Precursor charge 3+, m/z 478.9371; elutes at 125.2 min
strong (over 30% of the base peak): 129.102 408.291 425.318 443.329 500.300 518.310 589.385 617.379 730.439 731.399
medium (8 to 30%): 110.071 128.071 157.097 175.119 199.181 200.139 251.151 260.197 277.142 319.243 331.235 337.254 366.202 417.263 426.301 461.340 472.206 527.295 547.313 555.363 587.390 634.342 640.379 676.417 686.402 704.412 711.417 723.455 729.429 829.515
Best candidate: RFLTVSPSSEAKL
Match confidence: 0.99
Molecular formula: C64H107N17O20 | Theoretical neutral mass: 1433.7878 Da | Explained intensity: 40% | Cleavages seen: 8 of 12 | Source protein: Probable acyl-CoA dehydrogenase FadE10 (fadE10, P9WQF7) | Protein's organism: Mycobacterium tuberculosis
What each peak is: 617.379 [b5]; 518.310 [b4]; 589.385 [a5]; 731.399 [y7]; 500.300 [b4-H2O]; 704.412 [b6]; 366.202 [y7 2+]; 634.342 [y6]; 547.313 [y5]; 686.402 [b6-H2O]; 676.417 [a6]; 260.197 [y2]; 472.206 [internal PSSEA]; 417.263 [b3]; 331.235 [y3]

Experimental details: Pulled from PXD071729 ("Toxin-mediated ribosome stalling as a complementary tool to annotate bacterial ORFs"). The sample was taken from Mycobacterium tuberculosis H37Rv. Enzyme: trypsin. Which instrument? Orbitrap Eclipse.